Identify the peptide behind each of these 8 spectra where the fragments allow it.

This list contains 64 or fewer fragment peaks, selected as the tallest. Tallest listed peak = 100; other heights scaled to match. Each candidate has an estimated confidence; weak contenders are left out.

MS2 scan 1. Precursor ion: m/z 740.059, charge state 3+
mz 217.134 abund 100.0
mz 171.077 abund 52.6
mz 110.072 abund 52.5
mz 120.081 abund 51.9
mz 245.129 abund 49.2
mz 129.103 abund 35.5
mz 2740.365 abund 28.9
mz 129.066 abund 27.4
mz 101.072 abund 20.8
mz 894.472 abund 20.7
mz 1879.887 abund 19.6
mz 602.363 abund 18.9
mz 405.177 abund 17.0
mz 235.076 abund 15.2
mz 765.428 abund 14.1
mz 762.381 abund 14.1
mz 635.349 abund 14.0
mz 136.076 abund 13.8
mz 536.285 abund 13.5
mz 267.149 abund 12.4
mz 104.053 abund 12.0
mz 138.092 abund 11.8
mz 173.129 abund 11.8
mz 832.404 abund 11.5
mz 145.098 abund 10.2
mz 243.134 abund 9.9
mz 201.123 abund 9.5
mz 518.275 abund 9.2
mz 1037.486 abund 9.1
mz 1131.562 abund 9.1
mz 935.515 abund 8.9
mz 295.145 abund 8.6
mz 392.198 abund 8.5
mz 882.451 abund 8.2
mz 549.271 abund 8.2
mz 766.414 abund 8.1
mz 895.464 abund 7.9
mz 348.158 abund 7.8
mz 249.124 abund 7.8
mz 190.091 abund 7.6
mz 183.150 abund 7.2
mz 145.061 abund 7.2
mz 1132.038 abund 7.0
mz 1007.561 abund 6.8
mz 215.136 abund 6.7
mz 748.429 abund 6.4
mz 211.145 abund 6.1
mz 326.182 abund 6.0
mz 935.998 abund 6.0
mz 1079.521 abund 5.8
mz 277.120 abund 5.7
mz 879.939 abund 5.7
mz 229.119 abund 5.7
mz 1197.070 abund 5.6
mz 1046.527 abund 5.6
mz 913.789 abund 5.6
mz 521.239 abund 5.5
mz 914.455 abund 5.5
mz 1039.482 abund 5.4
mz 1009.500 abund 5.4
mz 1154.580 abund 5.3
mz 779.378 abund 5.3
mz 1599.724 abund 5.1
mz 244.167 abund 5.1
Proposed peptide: M(+15.99)SIIEHLEQLLEYGLERK via the M+1 peak (confidence 90%)
Residues the ladder does not order: M1-S2, I4-Q9, G14-K18
Identified fragments: 602.363 [y5]; 765.428 [y6]; 894.472 [y7]; 1007.561 [y8]; 935.515 [y15++]; 235.076 [b2]; 348.158 [b3]; 549.271 [b9++]; 129.103 [y1-H2O]; 171.077 [b2-CH4SO]; 1079.521 [b9-H2O]; 101.072 [immonium Q]; 104.053 [immonium M]; 110.072 [immonium H]; 136.076 [immonium Y]

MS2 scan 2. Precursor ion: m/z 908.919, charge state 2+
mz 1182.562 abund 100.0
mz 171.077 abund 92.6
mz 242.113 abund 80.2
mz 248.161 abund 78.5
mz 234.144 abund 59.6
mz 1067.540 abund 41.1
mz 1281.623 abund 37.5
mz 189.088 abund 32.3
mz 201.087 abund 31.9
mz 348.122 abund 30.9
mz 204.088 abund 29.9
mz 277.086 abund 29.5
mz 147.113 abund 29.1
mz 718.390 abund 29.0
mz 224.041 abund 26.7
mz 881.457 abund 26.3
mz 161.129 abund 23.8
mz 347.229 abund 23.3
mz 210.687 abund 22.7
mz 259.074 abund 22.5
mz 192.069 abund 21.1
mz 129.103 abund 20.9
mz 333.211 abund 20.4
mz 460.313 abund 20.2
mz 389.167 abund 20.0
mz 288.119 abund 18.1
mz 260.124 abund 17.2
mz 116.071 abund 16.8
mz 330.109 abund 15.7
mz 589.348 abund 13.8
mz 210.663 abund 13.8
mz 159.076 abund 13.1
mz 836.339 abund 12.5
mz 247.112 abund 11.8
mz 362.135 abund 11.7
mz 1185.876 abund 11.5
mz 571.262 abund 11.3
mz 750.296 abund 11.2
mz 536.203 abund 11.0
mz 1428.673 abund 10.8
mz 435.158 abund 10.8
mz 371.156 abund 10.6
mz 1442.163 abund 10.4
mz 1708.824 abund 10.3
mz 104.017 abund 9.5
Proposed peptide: TSAEM(+15.99)VDWYEE(+14.02)LVSK (confidence 30%) / something unlisted (confidence 70%)
Identified fragments: 147.113 [y1]; 234.144 [y2]; 333.211 [y3]; 589.348 [y5]; 718.390 [y6]; 881.457 [y7]; 1067.540 [y8]; 1182.562 [y9]; 1281.623 [y10]; 1428.673 [y11]; 189.088 [b2]; 260.124 [b3]; 389.167 [b4]; 536.203 [b5]; 750.296 [b7]; 129.103 [y1-H2O]; 171.077 [b2-H2O]; 242.113 [b3-H2O]; 371.156 [b4-H2O]; 159.076 [internal-SA]; 201.087 [internal-AE]; 247.112 [internal-M(+15.99)V]; 259.074 [internal-EM(+15.99)-H2O]; 277.086 [internal-EM(+15.99)]; 288.119 [internal-SAE]; 330.109 [internal-AEM(+15.99)-H2O]; 348.122 [internal-AEM(+15.99)]; 362.135 [internal-M(+15.99)VD]

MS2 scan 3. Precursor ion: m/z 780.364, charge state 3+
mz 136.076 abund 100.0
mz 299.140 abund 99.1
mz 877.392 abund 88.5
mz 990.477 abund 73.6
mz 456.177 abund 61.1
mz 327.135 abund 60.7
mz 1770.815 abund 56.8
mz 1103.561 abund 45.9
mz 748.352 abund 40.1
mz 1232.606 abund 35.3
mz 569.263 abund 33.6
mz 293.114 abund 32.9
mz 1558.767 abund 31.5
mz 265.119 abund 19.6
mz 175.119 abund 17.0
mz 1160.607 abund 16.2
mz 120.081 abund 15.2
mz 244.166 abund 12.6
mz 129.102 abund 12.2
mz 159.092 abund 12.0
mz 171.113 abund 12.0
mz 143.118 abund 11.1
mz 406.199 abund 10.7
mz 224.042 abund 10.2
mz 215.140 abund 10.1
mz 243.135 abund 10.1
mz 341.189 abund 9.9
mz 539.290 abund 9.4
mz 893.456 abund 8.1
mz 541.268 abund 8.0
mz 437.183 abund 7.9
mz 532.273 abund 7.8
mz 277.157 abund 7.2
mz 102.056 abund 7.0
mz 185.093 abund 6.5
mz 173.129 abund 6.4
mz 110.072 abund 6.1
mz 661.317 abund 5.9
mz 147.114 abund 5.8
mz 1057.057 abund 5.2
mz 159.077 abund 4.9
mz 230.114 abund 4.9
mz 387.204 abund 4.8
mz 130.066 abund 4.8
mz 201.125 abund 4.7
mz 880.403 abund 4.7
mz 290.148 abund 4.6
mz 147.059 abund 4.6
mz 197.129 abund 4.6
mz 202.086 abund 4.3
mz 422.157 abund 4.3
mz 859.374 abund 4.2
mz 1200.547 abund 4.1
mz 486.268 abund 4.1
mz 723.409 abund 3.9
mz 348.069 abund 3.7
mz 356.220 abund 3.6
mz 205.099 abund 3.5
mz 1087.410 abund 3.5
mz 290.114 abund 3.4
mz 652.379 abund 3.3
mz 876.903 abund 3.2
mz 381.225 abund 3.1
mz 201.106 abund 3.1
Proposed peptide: FGYSIPSESTGEC[+71.0371]WAISAHPK via the M+1 peak (confidence 80%) / something unlisted (confidence 20%)
Identified fragments: 147.114 [y1]; 244.166 [y2]; 381.225 [y3]; 539.290 [y5]; 652.379 [y6]; 723.409 [y7]; 1770.815 [y16]; 205.099 [b2]; 129.102 [y1-H2O]; 876.903 [y16-H2O++]; 877.392 [y16-NH3++]; 437.183 [b4-H2O]; 102.056 [immonium E]; 110.072 [immonium H]; 120.081 [immonium F]; 136.076 [immonium Y]; 159.092 [immonium W]

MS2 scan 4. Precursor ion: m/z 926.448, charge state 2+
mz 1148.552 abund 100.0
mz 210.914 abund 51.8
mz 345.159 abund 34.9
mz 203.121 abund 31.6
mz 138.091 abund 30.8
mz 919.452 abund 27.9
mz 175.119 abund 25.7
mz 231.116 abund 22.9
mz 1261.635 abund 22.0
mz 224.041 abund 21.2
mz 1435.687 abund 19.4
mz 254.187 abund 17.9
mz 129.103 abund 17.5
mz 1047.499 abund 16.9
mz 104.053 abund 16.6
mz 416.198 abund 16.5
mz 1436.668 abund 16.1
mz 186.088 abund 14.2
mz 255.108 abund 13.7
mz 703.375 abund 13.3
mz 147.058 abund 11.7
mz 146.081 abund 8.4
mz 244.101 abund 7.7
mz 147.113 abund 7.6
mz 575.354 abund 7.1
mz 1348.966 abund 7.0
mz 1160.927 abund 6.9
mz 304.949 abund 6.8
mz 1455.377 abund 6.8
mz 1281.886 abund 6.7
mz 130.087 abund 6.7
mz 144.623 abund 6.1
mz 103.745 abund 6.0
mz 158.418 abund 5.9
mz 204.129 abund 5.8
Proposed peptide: MVNAC[+71.0371]ITQTDENTAIR via the M+1 peak (confidence 90%)
Identified fragments: 175.119 [y1]; 703.375 [y6]; 919.452 [y8]; 1047.499 [y9]; 1148.552 [y10]; 1261.635 [y11]; 1435.687 [y12]; 231.116 [b2]; 345.159 [b3]; 416.198 [b4]; 203.121 [a2]; 186.088 [internal-NA]; 104.053 [immonium M]

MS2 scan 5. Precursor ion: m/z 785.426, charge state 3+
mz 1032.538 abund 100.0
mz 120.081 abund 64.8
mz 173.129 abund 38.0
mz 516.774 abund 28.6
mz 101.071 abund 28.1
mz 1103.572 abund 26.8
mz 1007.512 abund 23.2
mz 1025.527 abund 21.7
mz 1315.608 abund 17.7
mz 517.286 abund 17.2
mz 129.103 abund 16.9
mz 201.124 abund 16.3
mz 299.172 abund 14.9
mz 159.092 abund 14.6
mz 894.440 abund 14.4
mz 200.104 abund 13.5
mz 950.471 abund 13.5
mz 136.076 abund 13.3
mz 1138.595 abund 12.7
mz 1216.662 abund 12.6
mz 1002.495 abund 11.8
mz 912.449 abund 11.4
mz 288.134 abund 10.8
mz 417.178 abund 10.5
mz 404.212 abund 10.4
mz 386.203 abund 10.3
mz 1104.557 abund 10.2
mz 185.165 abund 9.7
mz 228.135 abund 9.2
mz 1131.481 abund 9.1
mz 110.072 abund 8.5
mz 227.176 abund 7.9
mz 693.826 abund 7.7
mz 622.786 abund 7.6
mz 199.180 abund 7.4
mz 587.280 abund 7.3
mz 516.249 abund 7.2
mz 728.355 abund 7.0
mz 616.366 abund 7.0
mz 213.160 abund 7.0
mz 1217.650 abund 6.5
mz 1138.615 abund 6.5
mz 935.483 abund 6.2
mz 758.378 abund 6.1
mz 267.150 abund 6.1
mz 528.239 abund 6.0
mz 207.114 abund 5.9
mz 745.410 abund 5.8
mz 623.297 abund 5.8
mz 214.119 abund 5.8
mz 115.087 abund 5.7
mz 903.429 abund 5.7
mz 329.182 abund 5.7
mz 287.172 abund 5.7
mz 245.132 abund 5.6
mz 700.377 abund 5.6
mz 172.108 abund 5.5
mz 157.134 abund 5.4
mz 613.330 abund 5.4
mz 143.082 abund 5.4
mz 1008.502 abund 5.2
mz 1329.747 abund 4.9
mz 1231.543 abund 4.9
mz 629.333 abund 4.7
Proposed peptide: TVQGNLDPSILLAPW(+3.99)EVIEQK (confidence 90%)
Residues the ladder does not order: T1-V2, N5-L6, P8-S9, V17-I18, E19-K21
Identified fragments: 404.212 [y3]; 616.366 [y5]; 745.410 [y6]; 935.483 [y7]; 1032.538 [y8]; 516.774 [y8++]; 1103.572 [y9]; 1216.662 [y10]; 1329.747 [y11]; 201.124 [b2]; 329.182 [b3]; 386.203 [b4]; 613.330 [b6]; 728.355 [b7]; 912.449 [b9]; 1025.527 [b10]; 1138.615 [b11]; 129.103 [y1-H2O]; 894.440 [b9-H2O]; 1007.512 [b10-H2O]; 1008.502 [b10-NH3]; 173.129 [a2]; 185.165 [internal-VI-CO]; 199.180 [internal-IL-CO]; 213.160 [internal-VI]; 227.176 [internal-IL]; 228.135 [internal-VQ]; 288.134 [internal-PW(+3.99)]; 417.178 [internal-PW(+3.99)E]; 516.249 [internal-PW(+3.99)EV]; 629.333 [internal-PW(+3.99)EVI]; 101.071 [immonium Q]; 159.092 [immonium W]

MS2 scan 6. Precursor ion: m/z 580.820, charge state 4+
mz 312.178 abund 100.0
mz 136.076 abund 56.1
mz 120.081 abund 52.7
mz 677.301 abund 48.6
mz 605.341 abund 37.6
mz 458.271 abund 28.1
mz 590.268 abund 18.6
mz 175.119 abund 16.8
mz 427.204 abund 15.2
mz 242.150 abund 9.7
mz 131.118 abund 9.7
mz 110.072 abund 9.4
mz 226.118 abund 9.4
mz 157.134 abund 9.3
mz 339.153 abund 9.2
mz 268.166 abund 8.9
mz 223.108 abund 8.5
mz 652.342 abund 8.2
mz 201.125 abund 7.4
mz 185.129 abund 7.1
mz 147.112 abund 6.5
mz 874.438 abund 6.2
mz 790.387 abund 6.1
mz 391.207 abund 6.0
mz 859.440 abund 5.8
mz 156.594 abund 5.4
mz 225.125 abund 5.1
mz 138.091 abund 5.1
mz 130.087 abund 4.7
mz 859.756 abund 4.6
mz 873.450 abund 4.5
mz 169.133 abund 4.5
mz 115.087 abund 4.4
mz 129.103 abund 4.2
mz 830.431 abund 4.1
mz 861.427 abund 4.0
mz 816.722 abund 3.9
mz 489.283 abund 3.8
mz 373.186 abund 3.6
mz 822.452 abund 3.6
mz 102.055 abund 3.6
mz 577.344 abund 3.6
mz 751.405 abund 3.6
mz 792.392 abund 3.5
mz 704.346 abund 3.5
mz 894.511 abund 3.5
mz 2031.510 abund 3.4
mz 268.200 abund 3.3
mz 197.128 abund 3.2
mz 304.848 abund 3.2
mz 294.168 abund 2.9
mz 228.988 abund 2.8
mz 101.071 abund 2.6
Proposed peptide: no confident match

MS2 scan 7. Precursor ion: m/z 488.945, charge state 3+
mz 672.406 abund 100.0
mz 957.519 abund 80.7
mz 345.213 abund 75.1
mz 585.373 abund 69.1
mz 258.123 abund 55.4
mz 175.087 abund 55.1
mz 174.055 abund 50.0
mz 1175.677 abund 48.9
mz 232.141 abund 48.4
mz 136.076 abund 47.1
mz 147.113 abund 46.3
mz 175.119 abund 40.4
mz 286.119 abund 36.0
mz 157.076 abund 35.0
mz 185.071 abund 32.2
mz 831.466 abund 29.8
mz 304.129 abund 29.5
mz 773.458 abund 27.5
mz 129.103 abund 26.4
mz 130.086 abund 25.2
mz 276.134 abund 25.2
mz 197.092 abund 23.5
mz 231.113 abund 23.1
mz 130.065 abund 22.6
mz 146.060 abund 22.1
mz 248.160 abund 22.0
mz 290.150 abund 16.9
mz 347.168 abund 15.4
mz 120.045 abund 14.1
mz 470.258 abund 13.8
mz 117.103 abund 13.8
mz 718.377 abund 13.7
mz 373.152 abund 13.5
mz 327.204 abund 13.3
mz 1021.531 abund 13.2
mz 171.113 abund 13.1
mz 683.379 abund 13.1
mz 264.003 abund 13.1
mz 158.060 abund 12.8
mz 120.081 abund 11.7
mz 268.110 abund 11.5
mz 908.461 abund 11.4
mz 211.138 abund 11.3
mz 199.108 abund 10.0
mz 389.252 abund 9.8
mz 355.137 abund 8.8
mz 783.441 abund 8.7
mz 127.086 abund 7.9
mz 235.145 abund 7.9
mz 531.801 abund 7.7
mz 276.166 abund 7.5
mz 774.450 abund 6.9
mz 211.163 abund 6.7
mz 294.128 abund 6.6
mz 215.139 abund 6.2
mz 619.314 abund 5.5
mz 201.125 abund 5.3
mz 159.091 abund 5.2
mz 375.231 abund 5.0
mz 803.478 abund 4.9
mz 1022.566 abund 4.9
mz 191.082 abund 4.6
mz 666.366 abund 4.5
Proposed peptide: VW(+3.99)IYRGEVLPTK (confidence 90%)
Residues the ladder does not order: Y4-E7, V8-L9
Identified fragments: 147.113 [y1]; 248.160 [y2]; 345.213 [y3]; 531.801 [y9++]; 1175.677 [y10]; 683.379 [y11++]; 290.150 [b2]; 908.461 [b7]; 129.103 [y1-H2O]; 130.086 [y1-NH3]; 327.204 [y3-H2O]; 136.076 [immonium Y]; 159.091 [immonium W]

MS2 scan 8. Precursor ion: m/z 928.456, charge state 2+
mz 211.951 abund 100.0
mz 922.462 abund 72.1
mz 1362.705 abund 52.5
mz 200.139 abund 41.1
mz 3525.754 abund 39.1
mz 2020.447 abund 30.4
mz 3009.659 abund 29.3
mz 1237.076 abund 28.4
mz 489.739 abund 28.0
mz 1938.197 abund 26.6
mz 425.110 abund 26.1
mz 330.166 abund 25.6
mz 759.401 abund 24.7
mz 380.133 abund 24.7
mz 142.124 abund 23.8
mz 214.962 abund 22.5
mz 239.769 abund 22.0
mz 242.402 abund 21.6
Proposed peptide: TMM(+15.99)IAQQLYEGIDLGR via the M+1 peak (confidence 55%) / TM(+15.99)MIAQQLYEGIDLGR via the M+1 peak (confidence 30%) / something unlisted (confidence 15%)
Identified fragments for the leading candidate: 759.401 [y7]; 922.462 [y8]; 1362.705 [y12]; 380.133 [b3]

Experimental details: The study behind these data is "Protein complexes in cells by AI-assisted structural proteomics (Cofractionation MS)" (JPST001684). Derived from Bacillus subtilis subsp. subtilis str. 168. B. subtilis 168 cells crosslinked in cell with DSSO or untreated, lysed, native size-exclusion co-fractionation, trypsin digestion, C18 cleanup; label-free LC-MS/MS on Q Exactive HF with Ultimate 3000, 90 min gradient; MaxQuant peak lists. Peptides were produced with trypsin as the protease.